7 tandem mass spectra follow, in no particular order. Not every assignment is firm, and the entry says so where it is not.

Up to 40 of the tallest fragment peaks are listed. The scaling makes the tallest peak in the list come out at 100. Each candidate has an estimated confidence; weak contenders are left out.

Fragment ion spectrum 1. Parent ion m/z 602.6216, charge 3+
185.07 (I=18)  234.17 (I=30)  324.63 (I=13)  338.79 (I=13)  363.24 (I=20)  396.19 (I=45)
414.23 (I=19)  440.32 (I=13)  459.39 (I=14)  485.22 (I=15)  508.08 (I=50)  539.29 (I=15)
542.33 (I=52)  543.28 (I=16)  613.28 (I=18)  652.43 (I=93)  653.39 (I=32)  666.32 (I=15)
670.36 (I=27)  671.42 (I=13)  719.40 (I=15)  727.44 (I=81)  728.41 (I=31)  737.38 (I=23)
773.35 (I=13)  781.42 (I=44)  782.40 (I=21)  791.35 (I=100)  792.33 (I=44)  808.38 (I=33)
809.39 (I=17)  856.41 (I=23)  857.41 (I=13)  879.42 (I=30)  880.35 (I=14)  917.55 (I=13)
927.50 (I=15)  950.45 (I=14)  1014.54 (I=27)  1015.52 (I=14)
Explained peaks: 185.07 = y1 +R[Label:13C(6)15N(4)], 414.23 = y4 +AAS, 485.22 = y5 +A, 542.33 = y6 +G, 613.28 = y7 +A, 670.36 = y8 +G, 727.44 = y9 +G, 856.41 = y10 +E, 927.50 = y11 +A, 666.32 = b8, 737.38 = b9 +A, 808.38 = b10 +A, 879.42 = b11 +A, 440.32 = b11(2+), 950.45 = b12 +A, 363.24 = b4-17, 719.40 = b9-18, 791.35 = b10-17, 543.28 = y6 M+1, 671.42 = y8 M+1, 728.41 = y9 M+1, 792.33 = b10-17 M+1, 809.39 = b10 M+1, 857.41 = y10 M+1, 880.35 = b11 M+1
Interpretation: K[Label:13C(6)15N(2)]EGGGGGDAAAAEGGAGAAASR[Label:13C(6)15N(4)]
Assignment confidence: very strong
Matched intensity: 61%
Bond coverage: 12 of 21
Source protein: Kinase suppressor of Ras 1 (KSR1, Q8IVT5)
Residues: 15-36

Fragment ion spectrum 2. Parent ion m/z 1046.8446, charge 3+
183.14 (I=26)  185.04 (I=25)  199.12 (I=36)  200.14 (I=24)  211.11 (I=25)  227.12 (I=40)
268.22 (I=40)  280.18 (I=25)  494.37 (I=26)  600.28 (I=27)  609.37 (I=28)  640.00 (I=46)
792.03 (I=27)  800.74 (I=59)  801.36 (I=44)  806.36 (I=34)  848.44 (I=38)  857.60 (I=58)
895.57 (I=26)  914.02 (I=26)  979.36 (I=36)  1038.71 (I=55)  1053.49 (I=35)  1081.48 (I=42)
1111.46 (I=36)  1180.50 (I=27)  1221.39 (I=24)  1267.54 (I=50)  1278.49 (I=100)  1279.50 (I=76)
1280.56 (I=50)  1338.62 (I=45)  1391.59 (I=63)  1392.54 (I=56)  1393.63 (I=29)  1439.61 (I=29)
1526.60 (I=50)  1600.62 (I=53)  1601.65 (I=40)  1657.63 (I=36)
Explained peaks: no assignments
Interpretation: no confident match

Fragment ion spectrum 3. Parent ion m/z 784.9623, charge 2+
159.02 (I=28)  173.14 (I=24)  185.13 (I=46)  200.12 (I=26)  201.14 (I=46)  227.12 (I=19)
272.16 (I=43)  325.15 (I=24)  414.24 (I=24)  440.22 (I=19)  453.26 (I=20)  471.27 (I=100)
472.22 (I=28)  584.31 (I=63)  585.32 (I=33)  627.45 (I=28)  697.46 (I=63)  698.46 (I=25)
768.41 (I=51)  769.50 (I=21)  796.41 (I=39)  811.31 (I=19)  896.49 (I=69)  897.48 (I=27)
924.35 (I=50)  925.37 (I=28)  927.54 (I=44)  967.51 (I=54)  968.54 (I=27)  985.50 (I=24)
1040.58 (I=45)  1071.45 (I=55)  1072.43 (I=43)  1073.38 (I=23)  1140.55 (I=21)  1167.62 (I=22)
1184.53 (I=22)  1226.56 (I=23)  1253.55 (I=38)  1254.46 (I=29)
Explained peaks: no assignments
Interpretation: unknown

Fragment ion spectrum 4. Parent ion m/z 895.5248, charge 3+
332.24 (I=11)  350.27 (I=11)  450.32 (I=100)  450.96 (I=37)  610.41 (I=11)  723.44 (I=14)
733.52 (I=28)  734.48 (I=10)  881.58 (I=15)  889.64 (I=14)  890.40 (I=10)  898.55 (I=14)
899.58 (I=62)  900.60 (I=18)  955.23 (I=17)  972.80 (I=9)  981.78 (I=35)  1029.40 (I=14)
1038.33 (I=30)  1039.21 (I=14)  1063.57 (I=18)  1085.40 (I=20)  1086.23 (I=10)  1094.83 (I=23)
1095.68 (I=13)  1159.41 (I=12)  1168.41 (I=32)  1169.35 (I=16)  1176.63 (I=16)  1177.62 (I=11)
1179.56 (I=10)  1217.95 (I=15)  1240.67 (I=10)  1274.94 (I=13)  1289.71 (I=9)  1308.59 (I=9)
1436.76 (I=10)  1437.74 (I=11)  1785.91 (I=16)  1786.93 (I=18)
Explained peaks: no assignments
Interpretation: unidentified

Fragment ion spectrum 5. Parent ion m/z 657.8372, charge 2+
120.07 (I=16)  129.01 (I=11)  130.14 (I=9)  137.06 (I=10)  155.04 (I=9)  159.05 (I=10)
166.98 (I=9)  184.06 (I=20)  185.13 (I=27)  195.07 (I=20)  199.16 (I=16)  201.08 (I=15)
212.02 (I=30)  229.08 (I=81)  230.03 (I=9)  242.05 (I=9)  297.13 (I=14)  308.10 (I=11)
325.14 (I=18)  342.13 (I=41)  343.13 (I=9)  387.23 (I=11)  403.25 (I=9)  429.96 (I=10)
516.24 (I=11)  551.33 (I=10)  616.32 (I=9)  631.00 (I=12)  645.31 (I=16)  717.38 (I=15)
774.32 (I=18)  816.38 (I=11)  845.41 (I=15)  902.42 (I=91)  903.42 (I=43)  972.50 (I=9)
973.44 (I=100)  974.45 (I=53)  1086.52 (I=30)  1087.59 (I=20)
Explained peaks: 185.13 = y1 +R[Label:13C(6)15N(4)], 403.25 = y3 +FA, 516.24 = y4 +L, 645.31 = y5 +E, 774.32 = y6 +E, 845.41 = y7 +A, 902.42 = y8 +G, 973.44 = y9 +A, 1086.52 = y10 +L, 229.08 = b2 +NN, 342.13 = b3 +L, 166.98 = y1-18, 212.02 = b2-17, 325.14 = b3-17, 201.08 = a2, 120.07 = F immonium, 903.42 = y8 M+1, 974.45 = y9 M+1, 1087.59 = y10 M+1
Interpretation: NNLAGAEELFAR[Label:13C(6)15N(4)]
Assignment confidence: very strong
Matched intensity: 72%
Bond coverage: 9 of 11
Source protein: Clathrin heavy chain 1 (CLTC, Q00610)
Residues: 355-366

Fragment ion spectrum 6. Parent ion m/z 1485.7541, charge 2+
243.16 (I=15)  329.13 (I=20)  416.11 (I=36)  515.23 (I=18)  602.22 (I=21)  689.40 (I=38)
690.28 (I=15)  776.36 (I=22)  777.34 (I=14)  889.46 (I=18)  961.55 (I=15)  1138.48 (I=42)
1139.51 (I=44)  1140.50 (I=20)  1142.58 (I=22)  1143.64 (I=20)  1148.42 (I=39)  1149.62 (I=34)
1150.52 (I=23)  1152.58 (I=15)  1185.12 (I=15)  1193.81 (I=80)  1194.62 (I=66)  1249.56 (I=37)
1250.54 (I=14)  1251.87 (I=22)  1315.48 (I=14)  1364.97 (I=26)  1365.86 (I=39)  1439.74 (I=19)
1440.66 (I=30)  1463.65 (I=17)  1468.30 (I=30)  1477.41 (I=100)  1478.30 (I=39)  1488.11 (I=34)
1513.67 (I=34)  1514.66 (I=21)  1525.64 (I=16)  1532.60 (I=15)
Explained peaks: no assignments
Interpretation: no peptide assigned

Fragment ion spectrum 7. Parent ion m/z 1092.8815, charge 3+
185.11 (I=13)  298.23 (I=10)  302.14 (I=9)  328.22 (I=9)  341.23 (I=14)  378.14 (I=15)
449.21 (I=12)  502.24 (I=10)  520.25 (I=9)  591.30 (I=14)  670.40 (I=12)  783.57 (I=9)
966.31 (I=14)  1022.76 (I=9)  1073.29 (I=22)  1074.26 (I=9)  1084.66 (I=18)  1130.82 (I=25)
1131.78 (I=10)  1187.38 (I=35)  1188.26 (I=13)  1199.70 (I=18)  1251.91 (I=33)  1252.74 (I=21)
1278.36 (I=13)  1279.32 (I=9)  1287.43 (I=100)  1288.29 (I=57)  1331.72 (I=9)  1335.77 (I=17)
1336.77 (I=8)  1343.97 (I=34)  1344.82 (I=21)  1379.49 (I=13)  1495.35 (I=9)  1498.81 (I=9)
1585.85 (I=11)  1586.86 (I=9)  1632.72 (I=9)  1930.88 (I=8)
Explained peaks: 185.11 = y1 +R[Label:13C(6)15N(4)], 298.23 = y2 +L, 670.40 = y5 +MQL, 783.57 = y6 +I, 1084.66 = y9 +STL, 1199.70 = y10 +D, 1335.77 = y11 +K[Label:13C(6)15N(2)], 1498.81 = y12 +Y, 1585.85 = y13 +S, 1930.88 = y16 +SEE, 966.31 = y16(2+), 1022.76 = y17(2+) +L, 1073.29 = y18(2+) +T, 1130.82 = y19(2+) +D, 1187.38 = y20(2+) +L, 1251.91 = y21(2+) +E, 1287.43 = y22(2+) +A, 1343.97 = y23(2+) +I, 1379.49 = y24(2+) +A, 520.25 = b5, 591.30 = b6 +A, 1278.36 = y22-18(2+), 502.24 = b5-18, 1336.77 = y11 M+1, 1586.86 = y13 M+1
Interpretation: AAFDDAIAELDTLSEESYK[Label:13C(6)15N(2)]DSTLIMQLLR[Label:13C(6)15N(4)]
Assignment confidence: very strong
Matched intensity: 68%
Bond coverage: 18 of 28
Source protein: 14-3-3 protein epsilon (YWHAE, P62258)
Residues: 197-225

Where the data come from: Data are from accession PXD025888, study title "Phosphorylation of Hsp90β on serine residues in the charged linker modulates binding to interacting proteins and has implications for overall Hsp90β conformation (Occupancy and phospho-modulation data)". The sample was taken from Homo sapiens. These spectra were measured on Orbitrap Fusion. Fragment tolerance: 0.5 m/z.